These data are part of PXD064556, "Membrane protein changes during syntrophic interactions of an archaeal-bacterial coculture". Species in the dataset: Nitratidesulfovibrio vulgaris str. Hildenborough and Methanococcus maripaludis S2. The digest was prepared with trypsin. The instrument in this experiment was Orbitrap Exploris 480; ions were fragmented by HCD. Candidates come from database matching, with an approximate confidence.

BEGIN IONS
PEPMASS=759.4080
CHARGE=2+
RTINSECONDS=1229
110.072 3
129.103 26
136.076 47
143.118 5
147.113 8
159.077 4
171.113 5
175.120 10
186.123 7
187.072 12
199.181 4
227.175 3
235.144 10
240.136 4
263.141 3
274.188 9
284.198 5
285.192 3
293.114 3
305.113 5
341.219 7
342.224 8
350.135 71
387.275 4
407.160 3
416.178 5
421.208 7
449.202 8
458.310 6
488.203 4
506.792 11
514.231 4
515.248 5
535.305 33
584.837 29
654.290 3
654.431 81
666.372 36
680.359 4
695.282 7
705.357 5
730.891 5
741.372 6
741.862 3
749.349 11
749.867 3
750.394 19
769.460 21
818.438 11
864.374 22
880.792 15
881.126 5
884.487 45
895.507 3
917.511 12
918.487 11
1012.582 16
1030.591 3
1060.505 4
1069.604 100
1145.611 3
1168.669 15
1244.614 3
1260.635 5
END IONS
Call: GEYVGKDDPVAIVR - 0.99
Modified residues: none
Theoretical neutral mass: 1516.7886 Da
Bond coverage: 12 of 13
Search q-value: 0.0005
Protein's organism: Methanococcus maripaludis
Termini: one end was not made by the enzyme
Residues the ladder does not order: P9-V10
Peak identities: y1+ (175.120); y2+ (274.188); y3+ (387.275); y4+ (458.310); y6+ (654.431); y7+ (769.460); y8+ (884.487); y9+ (1012.582); y9++ (506.792); y10+ (1069.604); y10++ (535.305); y11+ (1168.669); y11++ (584.837); y12++ (666.372); y13++ (730.891); b2+ (187.072); b3+ (350.135); b4+ (449.202); b7+ (749.349); b8+ (864.374); b10+ (1060.505); b12+ (1244.614); a2+ (159.077); a4+ (421.208); prec-H2O++ (750.394); internal VA-CO (143.118); internal VA (171.113); internal GK (186.123); internal YV-CO (235.144); internal YV (263.141); internal VAI (284.198); internal VGK (285.192); internal EY (293.114); internal GKDD (416.178); imm(Y) (136.076)